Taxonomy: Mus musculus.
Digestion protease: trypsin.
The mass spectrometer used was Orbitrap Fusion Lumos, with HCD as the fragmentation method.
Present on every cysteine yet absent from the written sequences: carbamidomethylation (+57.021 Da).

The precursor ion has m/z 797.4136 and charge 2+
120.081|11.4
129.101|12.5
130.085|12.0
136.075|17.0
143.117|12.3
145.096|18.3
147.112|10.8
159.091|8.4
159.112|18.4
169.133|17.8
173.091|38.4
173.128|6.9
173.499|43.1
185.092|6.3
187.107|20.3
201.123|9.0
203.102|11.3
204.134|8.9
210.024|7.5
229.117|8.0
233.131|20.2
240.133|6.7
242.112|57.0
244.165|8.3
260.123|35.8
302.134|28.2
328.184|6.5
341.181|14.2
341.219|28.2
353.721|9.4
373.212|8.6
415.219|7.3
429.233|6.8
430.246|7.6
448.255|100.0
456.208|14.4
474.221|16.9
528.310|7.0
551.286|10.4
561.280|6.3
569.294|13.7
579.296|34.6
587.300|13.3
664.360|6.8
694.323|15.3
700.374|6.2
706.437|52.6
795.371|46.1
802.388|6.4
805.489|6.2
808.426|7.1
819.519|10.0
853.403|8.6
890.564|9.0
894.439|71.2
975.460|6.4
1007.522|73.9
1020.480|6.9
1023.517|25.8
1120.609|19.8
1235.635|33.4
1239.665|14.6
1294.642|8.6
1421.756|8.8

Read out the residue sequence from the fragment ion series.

The precursor, m/z 797.4136 with charge state 2+, has neutral mass 1592.813 Da.

y ladder as read from the C-terminus, with water plus a proton (19.018) as the base:
y1 147.112: +128.094 = K
y2 204.134: +57.022 = G
y4 448.255: +244.121 = possibly F + P, or L/I + M
y5 579.296: +131.041 = M
y6 694.323: +115.027 = D
y7 795.371: +101.048 = T
y8 894.439: +99.068 = V
y9 1007.522: +113.083 = L/I
y10 1120.609: +113.087 = L/I
y11 1235.635: +115.026 = D
MH+ exceeds the last y ion by 358.18, corresponding to a gap (residues unknown)

b ladder (N-terminus first), start = proton (1.007):
b2 173.091: +172.084 = possibly A + T
b3 260.123: +87.032 = S
b5 474.221: +214.098 = possibly D + V
b6 587.300: +113.079 = L/I

Across the two ladders, b 260.123 to the complement of y 1235.635: 99.07 = V

From these steps alone: [gap 172.084]SVDLLVTDM[gap 244.121]GK. I and L are not distinguished.

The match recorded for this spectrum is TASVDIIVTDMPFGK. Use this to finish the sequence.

Gap 172.084 -> TA (172.085)
Gap 244.121 -> PF (244.121)
Peptide mass: 1592.812 Da (calculated).

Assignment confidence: 99%
Peak annotations: y4 = 448.255; y9 = 1007.522; y8 = 894.439; b3-H2O = 242.112; y7 = 795.371; b2 = 173.091; b3 = 260.123; y5 = 579.296; y11 = 1235.635; int. SVD = 302.134; y2-NH3 = 187.107; y10 = 1120.609; a2 = 145.096; b5 = 474.221; y6 = 694.323; b5-H2O = 456.208; b4-H2O = 341.181; b6-H2O = 569.294; b6 = 587.300; y1-H2O = 129.101; y1-NH3 = 130.085; F immonium = 120.081; y1 = 147.112; int. VT = 201.123; y2 = 204.134; int. DI = 229.117; y4-H2O = 430.246; int. SVDI = 415.219; int. VT-CO = 173.128; int. IVTD = 429.233; int. VDI = 328.184